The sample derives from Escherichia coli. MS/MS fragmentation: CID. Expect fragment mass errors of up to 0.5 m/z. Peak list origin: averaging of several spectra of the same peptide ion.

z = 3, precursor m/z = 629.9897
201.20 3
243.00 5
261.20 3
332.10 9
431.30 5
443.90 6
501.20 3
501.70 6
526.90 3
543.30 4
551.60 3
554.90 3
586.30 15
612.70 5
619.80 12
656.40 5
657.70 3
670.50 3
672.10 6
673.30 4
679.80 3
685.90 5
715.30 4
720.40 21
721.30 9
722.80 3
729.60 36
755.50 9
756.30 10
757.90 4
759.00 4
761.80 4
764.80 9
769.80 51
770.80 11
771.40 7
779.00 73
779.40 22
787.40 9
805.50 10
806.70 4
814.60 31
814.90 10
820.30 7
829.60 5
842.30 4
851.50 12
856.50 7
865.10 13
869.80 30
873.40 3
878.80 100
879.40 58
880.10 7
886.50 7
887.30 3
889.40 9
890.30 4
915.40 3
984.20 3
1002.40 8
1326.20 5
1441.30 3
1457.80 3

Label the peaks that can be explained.
- b17++, 878.80
- b15++, 779.00
- b15-H2O++, 769.80
- y14++ or b14++, 729.60
- b16++, 814.60
- b17-H2O++, 869.80
- b14-H2O++ or y14-H2O++, 720.40
- y16++, 851.50
- b16-H2O++, 805.50
- b8-H2O+, 756.30
- y3+, 332.10
- b9+, 889.40
- y7+, 787.40
- b10+, 1002.40
- y8+, 886.50
- b10++, 501.70
- y8++, 443.90
- y2-H2O+, 243.00
- b9+ isotope, 890.30
- y2+, 261.20

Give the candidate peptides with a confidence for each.
SVDEAANSDIVDKLVAEL [very strong, 99%]

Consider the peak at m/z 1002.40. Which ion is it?
Assignment for m/z 1002.40: b10+, i.e. the first 10 residues (SVDEAANSDI), charge 1+.